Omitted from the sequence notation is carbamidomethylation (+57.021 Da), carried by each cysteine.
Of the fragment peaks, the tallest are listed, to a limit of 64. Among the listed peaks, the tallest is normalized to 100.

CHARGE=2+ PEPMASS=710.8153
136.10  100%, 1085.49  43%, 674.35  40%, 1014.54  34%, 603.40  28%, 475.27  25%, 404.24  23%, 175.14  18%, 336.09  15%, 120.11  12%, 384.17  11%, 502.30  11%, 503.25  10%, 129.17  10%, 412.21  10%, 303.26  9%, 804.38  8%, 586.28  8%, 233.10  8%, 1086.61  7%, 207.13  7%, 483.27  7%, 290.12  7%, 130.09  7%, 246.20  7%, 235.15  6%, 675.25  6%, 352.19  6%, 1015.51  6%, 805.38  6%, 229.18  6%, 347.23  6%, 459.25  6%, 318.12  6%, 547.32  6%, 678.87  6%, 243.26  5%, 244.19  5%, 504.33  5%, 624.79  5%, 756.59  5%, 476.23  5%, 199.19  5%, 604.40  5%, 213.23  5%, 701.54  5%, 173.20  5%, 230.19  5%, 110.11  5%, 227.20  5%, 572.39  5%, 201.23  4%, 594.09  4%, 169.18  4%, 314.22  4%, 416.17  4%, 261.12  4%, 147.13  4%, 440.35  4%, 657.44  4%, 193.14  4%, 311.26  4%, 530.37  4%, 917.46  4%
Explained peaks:
175.14  y1 +R
246.20  y2 +A
347.23  y3 +T
404.24  y4 +G
475.27  y5 +A
603.40  y6 +Q
674.35  y7 +A
917.46  y9 +GW
459.25  y9^2
1014.54  y10 +D[Dehydrated]
1085.49  y11 +A
624.79  y12^2 +Y
173.20  b2 +DG
336.09  b3 +Y
229.18  y2-NH3
586.28  y6-NH3
657.44  y7-NH3
318.12  b3-H2O
136.10  imm. Y
604.40  y6 13C
675.25  y7 13C
1015.51  y10 13C
1086.61  y11 13C
Proposed peptide: DGYAD[Dehydrated]GWAQAGTAR
Estimated confidence: 0.90
Modifications: dehydration on D5
Molecular formula: C61H85N19O21
Error: -0.5 ppm
Share of listed intensity explained: 62%
Residues the ladder does not order: D1-G2, G6-W7

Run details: The biological material was derived from Salmonella phage SPN3US. Sample details: material: cells; medium: M9CA medium with glucose. Proteins were digested with trypsin. The instrument was Orbitrap Fusion Lumos. Fragments were measured at unit resolution, so match them within 0.5 m/z.